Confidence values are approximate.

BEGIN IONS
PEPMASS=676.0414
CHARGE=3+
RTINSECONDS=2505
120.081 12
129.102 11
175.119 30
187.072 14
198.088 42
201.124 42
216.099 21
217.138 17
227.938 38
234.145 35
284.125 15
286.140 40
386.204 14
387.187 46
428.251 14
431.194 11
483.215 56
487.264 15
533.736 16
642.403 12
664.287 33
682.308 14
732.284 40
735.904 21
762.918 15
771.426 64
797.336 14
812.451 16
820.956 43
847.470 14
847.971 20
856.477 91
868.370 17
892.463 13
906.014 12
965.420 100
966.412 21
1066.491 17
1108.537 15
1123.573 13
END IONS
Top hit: GSAVAVAVEETVRN(+0.98)TPLRR [moderate, 70%]; GSAVAVAVEETVR(+0.98)NTPLRR [very weak, 10%]
Localization is not certain.
Peak assignments under the best match: 175.119 y1; 198.088 b3-H2O; 216.099 b3; 386.204 b5; 642.403 y5; 735.904 y12++; 762.918 y13-NH3++; 771.426 y13++; 812.451 y14-NH3++; 820.956 y14++; 847.470 y15-H2O++; 847.971 y15-NH3++; 856.477 y15++; 906.014 y16++

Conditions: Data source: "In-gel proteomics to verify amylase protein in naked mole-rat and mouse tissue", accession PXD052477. Organisms in this study: Mus musculus and Heterocephalus glaber. Proteolysis was carried out with trypsin. Instrument: Orbitrap Exploris 480 (fragmentation by HCD).